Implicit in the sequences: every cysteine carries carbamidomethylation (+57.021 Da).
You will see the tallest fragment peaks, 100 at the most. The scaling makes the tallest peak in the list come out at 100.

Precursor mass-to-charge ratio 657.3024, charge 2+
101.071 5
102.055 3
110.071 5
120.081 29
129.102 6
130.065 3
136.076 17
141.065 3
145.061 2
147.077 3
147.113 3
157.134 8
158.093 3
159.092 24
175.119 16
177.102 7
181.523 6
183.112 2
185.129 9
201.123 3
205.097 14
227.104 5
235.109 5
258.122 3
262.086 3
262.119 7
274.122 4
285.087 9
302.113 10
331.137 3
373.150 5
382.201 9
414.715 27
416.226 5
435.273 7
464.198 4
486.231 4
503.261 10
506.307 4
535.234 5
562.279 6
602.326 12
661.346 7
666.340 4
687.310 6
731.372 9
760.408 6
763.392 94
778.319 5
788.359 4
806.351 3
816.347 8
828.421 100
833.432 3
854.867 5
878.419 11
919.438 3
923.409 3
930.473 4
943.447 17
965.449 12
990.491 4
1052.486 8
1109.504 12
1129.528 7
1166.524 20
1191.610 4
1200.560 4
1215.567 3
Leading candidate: FGGSSDPCAFIR (prob. 0.99)
PTMs: only the fixed ones; Chemical formula: C57H84N16O18S; Precursor mass error: +2.5 ppm; Explained intensity: 38%; Source protein: L-dopachrome isomerase (TGME49_290040, A0A125YP71); Species: Toxoplasma gondii; Neutral mass: 1312.590 Da
Peak annotations: 175.12 is y1; 435.27 is y3; 506.31 is y4; 666.34 is y5; 763.39 is y6; 382.20 is y6(2+); 878.42 is y7; 965.45 is y8; 1052.49 is y9; 1109.50 is y10; 1166.52 is y11; 205.10 is b2; 262.12 is b3; 158.09 is y1-NH3; 331.14 is b4-H2O; 177.10 is a2; 120.08 is F immonium

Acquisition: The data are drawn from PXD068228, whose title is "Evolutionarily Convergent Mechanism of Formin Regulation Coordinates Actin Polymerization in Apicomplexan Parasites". Sample source (organism): Toxoplasma gondii ME49. Experimental condition: strain: ME49; extract: in-gel tryptic digest. Enzyme used for proteolysis: trypsin. The experiment used Orbitrap Eclipse as its mass spectrometer.